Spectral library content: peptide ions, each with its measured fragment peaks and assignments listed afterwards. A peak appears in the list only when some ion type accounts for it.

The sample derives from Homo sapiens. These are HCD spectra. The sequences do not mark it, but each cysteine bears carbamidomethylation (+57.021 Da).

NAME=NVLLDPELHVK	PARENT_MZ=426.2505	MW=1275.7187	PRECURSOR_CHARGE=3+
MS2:
110.073, 10 (imm H)
129.104, 8 (y1-H2O)
130.088, 7 (y1-NH3)
147.115, 12 (y1)
186.126, 100 (a2)
199.111, 6 (PE-CO internal)
199.183, 44 (LL-CO internal)
201.126, 8 (LD-CO internal)
214.122, 26 (b2)
227.106, 9 (PE internal)
227.178, 15 (LL internal)
229.121, 8 (LD internal)
237.138, 9 (HV internal)
246.185, 6 (y2)
251.155, 7 (LH internal)
327.208, 8 (b3)
342.206, 12 (LLD internal)
350.224, 5 (LHV internal)
361.719, 25 (y6(2+))
383.245, 19 (y3)
477.252, 14 (PELH internal)
496.331, 21 (y4)
576.323, 12 (PELHV internal)
625.377, 14 (y5)
722.429, 79 (y6)
837.458, 37 (y7)
950.547, 9 (y8)
//
Certainty: 99%

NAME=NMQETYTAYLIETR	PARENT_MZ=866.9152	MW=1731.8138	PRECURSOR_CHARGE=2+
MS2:
218.096, 43 (a2)
246.091, 31 (b2)
258.110, 31 (QE internal)
276.167, 36 (y2)
357.121, 10 (b3-NH3)
359.156, 10 (QET internal)
374.150, 60 (b3)
405.209, 76 (y3)
503.191, 39 (b4)
518.295, 42 (y4)
586.230, 21 (b5-H2O)
604.238, 21 (b5)
631.378, 65 (y5)
735.365, 26 (y12-H2O(2+))
735.868, 48 (y12-NH3(2+))
744.373, 19 (y12(2+))
744.874, 28 (y12(2+) 13C)
749.288, 17 (b6-H2O)
794.445, 75 (y6)
850.352, 9 (b7-H2O)
857.907, 9 (precursor-H2O(2+))
966.525, 100 (y8)
1129.593, 85 (y9)
1230.643, 68 (y10)
1231.638, 93 (y10 13C)
1359.685, 85 (y11)
1487.737, 23 (y12)
1488.743, 28 (y12 13C)
//
Certainty: 99%

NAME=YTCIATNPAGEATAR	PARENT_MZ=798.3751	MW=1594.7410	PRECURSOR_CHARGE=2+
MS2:
136.076, 13 (imm Y)
173.092, 2 (AT internal)
175.119, 10 (y1)
187.070, 3 (GE internal)
212.103, 2 (NP internal)
246.156, 2 (y2)
375.171, 2 (TCI internal)
407.140, 12 (b3-H2O)
418.244, 15 (y4)
425.150, 3 (b3)
510.238, 3 (a4)
538.231, 2 (b4)
591.266, 3 (b5-H2O)
604.308, 11 (y6)
675.346, 3 (y7)
754.393, 4 (y8-H2O)
772.397, 100 (y8)
886.432, 21 (y9)
987.485, 34 (y10)
1058.530, 36 (y11)
1171.626, 4 (y12)
//
Certainty: 99%